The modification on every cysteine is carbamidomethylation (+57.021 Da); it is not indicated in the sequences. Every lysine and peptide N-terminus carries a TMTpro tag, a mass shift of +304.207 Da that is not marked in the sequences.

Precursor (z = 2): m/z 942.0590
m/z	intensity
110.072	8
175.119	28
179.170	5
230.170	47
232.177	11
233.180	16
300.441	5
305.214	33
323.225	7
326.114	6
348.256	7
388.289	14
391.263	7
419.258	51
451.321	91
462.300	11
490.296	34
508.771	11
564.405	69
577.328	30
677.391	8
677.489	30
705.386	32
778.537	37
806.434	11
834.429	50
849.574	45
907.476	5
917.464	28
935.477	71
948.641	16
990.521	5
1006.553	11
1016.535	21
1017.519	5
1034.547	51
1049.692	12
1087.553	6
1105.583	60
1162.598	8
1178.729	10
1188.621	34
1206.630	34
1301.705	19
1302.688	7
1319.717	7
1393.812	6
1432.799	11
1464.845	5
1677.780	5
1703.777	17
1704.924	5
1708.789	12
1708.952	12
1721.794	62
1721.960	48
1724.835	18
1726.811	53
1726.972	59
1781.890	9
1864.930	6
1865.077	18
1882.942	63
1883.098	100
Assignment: NASQETVATILK 99%
Modified residues: only the fixed ones; Formula: C70[13C]14H145N17[15N]4O26; Theoretical neutral mass: 1882.1021 Da; Precursor mass error: +0.7 ppm; Matched intensity: 58%; Backbone bonds with an ion: 11 of 11; Source protein: InaD-like protein (PATJ, Q8NI35); Protein's organism: Homo sapiens
Explained peaks:
tag ion: 305.214
a1: 391.263
b1: 419.258
y1: 451.321
a2: 462.300
b2: 490.296
y2: 564.405
b3: 577.328
a4: 677.391
y3: 677.489
b4: 705.386
y4: 778.537
a5: 806.434
b5: 834.429
y5: 849.574
a6: 907.476
b6-H2O: 917.464
b6: 935.477
y6: 948.641
a7: 1006.553
b7-H2O: 1016.535
b7-NH3: 1017.519
b7: 1034.547
y7: 1049.692
b8: 1105.583
y8: 1178.729
b9-H2O: 1188.621
b9: 1206.630
b10-H2O: 1301.705
b10-NH3: 1302.688
b10: 1319.717
b11: 1432.799

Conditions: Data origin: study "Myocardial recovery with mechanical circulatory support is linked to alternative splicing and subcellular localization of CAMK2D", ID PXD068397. The sample under study is from Homo sapiens. The digestion used trypsin. The mass spectrometer used for acquisition was Q Exactive HF-X. Note that fragments of known charge are reported as if singly charged.